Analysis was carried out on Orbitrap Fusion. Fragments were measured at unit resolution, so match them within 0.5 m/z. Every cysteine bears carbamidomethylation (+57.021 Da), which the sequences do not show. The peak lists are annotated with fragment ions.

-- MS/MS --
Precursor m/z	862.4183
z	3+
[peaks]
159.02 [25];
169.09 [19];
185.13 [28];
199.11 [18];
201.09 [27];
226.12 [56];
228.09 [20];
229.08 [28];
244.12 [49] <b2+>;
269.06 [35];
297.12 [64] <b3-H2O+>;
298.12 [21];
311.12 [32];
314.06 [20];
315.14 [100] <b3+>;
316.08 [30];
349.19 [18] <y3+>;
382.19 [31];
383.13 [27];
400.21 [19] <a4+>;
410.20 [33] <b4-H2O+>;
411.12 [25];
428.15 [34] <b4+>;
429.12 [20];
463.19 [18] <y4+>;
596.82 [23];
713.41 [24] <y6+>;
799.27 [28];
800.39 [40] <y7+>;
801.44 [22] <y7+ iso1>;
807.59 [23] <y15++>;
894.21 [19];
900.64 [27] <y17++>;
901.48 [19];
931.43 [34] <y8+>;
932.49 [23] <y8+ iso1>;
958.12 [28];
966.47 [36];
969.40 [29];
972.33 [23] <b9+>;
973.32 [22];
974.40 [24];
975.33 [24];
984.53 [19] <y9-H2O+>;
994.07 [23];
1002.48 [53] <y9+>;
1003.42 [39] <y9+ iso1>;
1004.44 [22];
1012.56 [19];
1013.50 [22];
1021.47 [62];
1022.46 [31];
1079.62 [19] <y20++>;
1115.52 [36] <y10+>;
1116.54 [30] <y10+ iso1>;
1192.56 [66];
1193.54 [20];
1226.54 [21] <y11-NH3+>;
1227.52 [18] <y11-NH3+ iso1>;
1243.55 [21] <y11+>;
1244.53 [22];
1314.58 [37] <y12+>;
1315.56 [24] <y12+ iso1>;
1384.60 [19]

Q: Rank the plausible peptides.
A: ENALVQMADGNQAQLAMSHLNGHK(+8.01)
Confidence in the match: near certain